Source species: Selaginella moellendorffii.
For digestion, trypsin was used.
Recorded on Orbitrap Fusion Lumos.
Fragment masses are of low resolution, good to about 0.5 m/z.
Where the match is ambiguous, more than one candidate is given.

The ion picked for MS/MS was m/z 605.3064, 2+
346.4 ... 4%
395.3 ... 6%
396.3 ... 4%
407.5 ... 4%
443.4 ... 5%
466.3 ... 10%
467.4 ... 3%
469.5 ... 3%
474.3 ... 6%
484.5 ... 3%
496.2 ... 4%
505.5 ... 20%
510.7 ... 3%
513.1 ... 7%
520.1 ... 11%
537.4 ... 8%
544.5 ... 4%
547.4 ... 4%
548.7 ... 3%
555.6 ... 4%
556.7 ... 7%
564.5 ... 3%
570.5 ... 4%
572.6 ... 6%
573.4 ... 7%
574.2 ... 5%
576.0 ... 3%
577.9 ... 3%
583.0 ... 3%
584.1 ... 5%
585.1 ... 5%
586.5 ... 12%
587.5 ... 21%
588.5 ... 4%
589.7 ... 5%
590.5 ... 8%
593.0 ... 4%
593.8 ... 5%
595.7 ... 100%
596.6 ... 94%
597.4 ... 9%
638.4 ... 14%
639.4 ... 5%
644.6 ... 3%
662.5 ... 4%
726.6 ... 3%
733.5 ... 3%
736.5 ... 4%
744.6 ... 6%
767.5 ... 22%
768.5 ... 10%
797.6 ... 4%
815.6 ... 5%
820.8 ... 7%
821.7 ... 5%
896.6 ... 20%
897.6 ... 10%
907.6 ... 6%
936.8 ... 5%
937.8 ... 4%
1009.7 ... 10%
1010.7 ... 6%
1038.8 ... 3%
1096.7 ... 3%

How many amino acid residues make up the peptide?
The peptide is 11 residues long.

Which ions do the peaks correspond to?
395.3 (y3) | 466.3 (y4) | 537.4 (y5) | 638.4 (y6) | 767.5 (y7) | 896.6 (y8) | 1009.7 (y9) | 505.5 (y9++) | 1096.7 (y10) | 443.4 (b4) | 744.6 (b7) | 815.6 (b8) | 797.6 (b8-H2O) | 544.5 (a5) | 467.4 (y4 13C) | 639.4 (y6 13C) | 768.5 (y7 13C) | 897.6 (y8 13C) | 1010.7 (y9 13C)

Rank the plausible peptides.
LSLEETAATM(+15.99)K [0.99]

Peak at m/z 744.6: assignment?
The ion b7 accounts for m/z 744.6: the first 7 residues (LSLEETA), charge 1+.

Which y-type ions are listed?
y3, y4, y5, y6, y7, y8, y9 and y10.

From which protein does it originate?
Water stress and hypersensitive response domain-containing protein (SELMODRAFT_437238, D8QPJ9), residues 193 to 203 (shared; other genes: 1).